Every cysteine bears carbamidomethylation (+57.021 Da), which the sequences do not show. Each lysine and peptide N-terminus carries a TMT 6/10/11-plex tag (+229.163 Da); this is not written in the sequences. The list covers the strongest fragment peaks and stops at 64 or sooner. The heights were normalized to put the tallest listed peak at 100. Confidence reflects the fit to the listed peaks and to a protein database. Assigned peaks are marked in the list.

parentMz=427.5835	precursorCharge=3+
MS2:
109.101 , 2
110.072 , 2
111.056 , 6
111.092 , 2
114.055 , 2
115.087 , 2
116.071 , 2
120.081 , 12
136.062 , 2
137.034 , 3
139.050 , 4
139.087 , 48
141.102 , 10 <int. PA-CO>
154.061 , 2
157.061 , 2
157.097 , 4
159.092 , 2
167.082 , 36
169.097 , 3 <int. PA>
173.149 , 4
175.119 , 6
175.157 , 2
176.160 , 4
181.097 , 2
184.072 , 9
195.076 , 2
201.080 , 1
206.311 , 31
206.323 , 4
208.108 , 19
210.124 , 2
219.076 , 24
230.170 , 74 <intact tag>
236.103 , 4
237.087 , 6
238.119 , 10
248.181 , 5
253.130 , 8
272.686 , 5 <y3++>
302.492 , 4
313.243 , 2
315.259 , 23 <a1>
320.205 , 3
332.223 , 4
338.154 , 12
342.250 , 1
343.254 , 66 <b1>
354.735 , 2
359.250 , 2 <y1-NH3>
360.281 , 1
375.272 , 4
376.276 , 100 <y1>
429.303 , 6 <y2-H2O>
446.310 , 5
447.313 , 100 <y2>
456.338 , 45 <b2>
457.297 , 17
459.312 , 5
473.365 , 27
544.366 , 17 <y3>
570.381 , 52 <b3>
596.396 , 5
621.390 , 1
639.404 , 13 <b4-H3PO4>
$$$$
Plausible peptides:
1) LLNS(+79.97)PAK: very high
Mods: phosphorylation on S4 | Calculated mass: 1279.7307 Da | Protein match: DNA repair protein REV1 (REV1, Q9UBZ9) | Precursor neutral mass: 1279.729 Da | Residues the ladder does not order: none

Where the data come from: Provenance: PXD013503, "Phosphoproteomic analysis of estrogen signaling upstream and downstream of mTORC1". The biological material was derived from Homo sapiens. Conditions of this sample: strain: MCF-7; material: cells; mixed conditions: estrogen; estrogen plus rapamycin. Data were collected on Q Exactive.